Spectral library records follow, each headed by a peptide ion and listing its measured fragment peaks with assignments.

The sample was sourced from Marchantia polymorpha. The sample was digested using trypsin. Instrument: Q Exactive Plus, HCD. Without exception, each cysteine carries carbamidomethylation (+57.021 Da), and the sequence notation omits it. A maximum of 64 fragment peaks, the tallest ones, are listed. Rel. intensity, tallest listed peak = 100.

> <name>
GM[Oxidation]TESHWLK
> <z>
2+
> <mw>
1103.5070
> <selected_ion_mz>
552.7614
102.055   18 [immonium E]
110.071   22 [immonium H]
113.071   17
120.081   15
124.039   69
129.102   89 [y1-18]
130.087   28 [y1-17]
136.075   31
141.065   14 [b2-64]
147.113   66 [y1]
169.133   11
173.128   19
175.119   100
185.165   22
188.037   37
197.128   9
201.123   14
205.064   36 [b2]
209.105   10
210.530   9
213.160   22
217.136   10
221.127   9
239.095   11
241.092   10
260.196   22 [y2]
276.167   9
284.159   50
292.127   19
293.133   24
302.172   27
318.221   10
321.155   26
322.157   50
340.186   10
378.224   14
411.177   9 [internal-SHW]
428.252   12
428.702   14
441.725   19 [y7-18^2+]
446.276   19 [y3]
465.224   12
465.293   11
467.224   10
492.253   14
511.758   20
517.303   16
520.763   50 [p-64^2+]
534.323   11
535.316   44
543.757   14 [p-18^2+]
544.318   11
614.286   11
670.365   36 [y5]
774.374   12
799.402   20 [y6]
831.402   16
894.402   11
900.460   57 [y7]
903.414   23
907.830   9
990.456   18
1066.160   11
1067.139   11
Certainty: confident, 99%